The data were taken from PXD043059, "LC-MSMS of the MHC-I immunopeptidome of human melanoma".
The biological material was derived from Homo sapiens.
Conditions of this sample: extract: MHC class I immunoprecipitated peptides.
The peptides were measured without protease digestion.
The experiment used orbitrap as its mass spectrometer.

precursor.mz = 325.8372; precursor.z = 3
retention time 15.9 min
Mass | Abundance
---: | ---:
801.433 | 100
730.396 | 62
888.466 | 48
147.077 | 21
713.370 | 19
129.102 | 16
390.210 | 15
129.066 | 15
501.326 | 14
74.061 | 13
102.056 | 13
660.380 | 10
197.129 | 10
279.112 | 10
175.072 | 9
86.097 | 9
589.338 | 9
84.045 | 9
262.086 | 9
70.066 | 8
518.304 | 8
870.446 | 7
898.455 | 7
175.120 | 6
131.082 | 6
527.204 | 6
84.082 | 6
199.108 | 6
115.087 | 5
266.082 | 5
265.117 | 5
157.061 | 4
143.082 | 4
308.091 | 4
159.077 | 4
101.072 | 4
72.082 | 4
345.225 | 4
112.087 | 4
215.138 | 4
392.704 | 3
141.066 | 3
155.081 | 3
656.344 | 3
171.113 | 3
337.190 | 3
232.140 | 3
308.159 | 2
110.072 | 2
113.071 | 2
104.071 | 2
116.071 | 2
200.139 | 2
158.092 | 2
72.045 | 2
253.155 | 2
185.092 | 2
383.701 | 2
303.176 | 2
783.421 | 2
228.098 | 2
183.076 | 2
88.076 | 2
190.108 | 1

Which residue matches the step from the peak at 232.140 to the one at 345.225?
Difference 113.085, in line with leucine or isoleucine (L/I) (residue mass 113.084).

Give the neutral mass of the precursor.
Subtract 1.00728 from the m/z and multiply the result by 3: 974.490 Da.

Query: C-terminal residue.
R, arginine.

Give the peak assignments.
175.120 y1; 232.140 y2; 345.225 y3; 501.326 y4; 337.190 y6²⁺; 730.396 y7; 801.433 y8; 888.466 y9; 175.072 b2; 158.092 y1-NH3; 656.344 y6-NH3; 713.370 y7-NH3; 783.421 y8-H2O; 392.704 y8-NH3²⁺; 157.061 b2-H2O; 228.098 b3-H2O; 147.077 a2; 101.072 internal AG-CO; 129.066 internal AG; 131.082 internal SA-CO; 141.066 internal SA-H2O; 159.077 internal SA; 171.113 internal LG; 86.097 Imm-L/I; 112.087 Imm-R-NH3

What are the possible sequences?
SSAGGDRLGR (prob. 0.99)

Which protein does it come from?
Ankyrin repeat- and BTB/POZ domain-containing protein 3 (ABTB3, A6QL63), residues 192 to 201.

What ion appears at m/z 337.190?
The peak at m/z 337.190 is the ion y6²⁺, which here means the last 6 residues (GDRLGR), charge 2+.